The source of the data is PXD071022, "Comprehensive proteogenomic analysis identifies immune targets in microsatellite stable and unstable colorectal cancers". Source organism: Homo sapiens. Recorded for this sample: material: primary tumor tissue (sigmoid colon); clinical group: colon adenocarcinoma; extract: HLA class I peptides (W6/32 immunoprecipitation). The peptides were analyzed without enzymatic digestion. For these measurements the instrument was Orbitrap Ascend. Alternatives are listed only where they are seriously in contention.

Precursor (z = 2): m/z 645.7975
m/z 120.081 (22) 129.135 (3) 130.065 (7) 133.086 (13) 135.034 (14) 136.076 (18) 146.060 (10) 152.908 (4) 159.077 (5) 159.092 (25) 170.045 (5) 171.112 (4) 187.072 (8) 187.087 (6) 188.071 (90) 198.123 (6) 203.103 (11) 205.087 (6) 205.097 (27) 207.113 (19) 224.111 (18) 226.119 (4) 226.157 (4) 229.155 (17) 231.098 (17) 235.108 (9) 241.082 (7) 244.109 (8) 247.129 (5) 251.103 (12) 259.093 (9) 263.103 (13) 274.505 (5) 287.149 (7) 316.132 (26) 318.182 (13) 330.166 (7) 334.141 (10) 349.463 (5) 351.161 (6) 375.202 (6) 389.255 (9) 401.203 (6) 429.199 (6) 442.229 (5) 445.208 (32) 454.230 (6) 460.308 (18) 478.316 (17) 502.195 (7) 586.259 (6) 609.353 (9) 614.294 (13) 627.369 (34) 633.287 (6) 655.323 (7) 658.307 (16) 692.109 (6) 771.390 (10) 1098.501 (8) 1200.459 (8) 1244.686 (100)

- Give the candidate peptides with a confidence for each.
  TEVAADALGEEW [99%]

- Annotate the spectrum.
  159.09: imm(W)
187.09: y1-18
203.10: a2
205.10: y1
231.10: b2
316.13: y2-18
330.17: b3
334.14: y2
401.20: b4
429.20: int(LGEE)
454.23: b5-18
502.20: y4-18
633.29: y5
658.31: b7
771.39: b8

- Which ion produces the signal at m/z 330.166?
  The ion b3 gives the peak at m/z 330.166; it corresponds to the first 3 residues (TEV), charge 1+.

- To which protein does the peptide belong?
  Small ribosomal subunit protein eS6 (RPS6, P62753), residues 34 to 45.